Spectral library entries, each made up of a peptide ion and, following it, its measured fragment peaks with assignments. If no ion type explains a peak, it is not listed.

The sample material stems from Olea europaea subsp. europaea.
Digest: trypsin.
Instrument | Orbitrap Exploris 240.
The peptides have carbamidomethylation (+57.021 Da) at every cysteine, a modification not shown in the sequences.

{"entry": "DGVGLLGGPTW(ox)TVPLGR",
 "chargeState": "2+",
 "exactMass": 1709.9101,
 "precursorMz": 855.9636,
 "ions": [[143.1185, 5, "int GL-28"], [171.1129, 5, "int GL"], [173.0558, 3, "b2"], [175.1188, 7, "y1"], [201.1223, 4, "int TV"], [214.1184, 4, "int GVG"], [228.1335, 2, "int LGG"], [232.1401, 6, "y2"], [244.1291, 3, "a3"], [272.1244, 9, "b3"], [284.1962, 2, "int GLL"], [311.1359, 3, "b4-18"], [327.2026, 3, "int GVGL"], [329.1451, 23, "b4"], [401.1834, 2, "int PTW(ox)"], [425.2520, 4, "y4-17"], [527.3178, 5, "a6"], [537.3011, 3, "b6-18"], [541.3458, 8, "y5"], [555.3141, 3, "b6"], [594.3200, 3, "b7-18"], [642.3934, 10, "y6"], [651.3400, 3, "b8-18"], [826.4577, 19, "y7-18"], [844.4600, 6, "y7"], [945.5202, 2, "y8"], [1024.5547, 3, "y9-18"], [1042.5680, 29, "y9"], [1081.5765, 3, "y10-18"], [1099.5890, 30, "y10"], [1138.5991, 12, "y11-18"], [1156.6108, 100, "y11"], [1251.6818, 7, "y12-18"], [1269.6952, 46, "y12"], [1382.7781, 4, "y13"], [1439.7986, 11, "y14"]]}
Estimated confidence: 90%

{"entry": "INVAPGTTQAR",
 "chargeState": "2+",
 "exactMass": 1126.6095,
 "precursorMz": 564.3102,
 "ions": [[175.1198, 13, "y1"], [214.1172, 10, "int NV"], [228.1336, 69, "b2"], [327.2031, 24, "b3"], [633.3285, 11, "y6"], [730.3829, 100, "y7"], [801.4198, 24, "y8"], [900.4974, 18, "y9"]]}
Estimated confidence: 99%

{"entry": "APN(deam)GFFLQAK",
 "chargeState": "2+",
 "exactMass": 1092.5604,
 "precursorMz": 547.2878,
 "ions": [[120.0807, 23, "Imm-F"], [129.1021, 21, "y1-18"], [130.0865, 9, "y1-17"], [141.1020, 45, "a2"], [147.1125, 19, "y1"], [169.0969, 16, "b2"], [185.0929, 2, "int PN(deam)-28"], [200.1393, 4, "y2-18"], [201.1219, 5, "y2-17"], [213.0865, 22, "int PN(deam)"], [218.1497, 16, "y2"], [242.1498, 5, "int LQ"], [261.1611, 2, "int FL"], [270.1072, 6, "int PN(deam)G"], [284.1241, 4, "b3"], [295.1434, 4, "int FF"], [320.1252, 8, "int N(deam)GF"], [328.1988, 9, "y3-18"], [329.1813, 12, "y3-17"], [346.2079, 17, "y3"], [352.1649, 5, "int GFF"], [408.2262, 2, "int FFL"], [417.1764, 3, "int PN(deam)GF"], [459.2910, 18, "y4"], [467.1908, 10, "int N(deam)GFF"], [511.7679, 78, "y9(2+)"], [564.2444, 8, "int PN(deam)GFF"], [589.3330, 2, "y5-17"], [606.3600, 21, "y5"], [677.3280, 8, "int PN(deam)GFFL"], [753.4306, 10, "y6"], [810.4513, 29, "y7"], [848.4310, 3, "a8"], [876.4286, 5, "b8"], [908.4536, 8, "y8-17"], [925.4771, 100, "y8"], [1022.5277, 6, "y9"]]}
Estimated confidence: 99%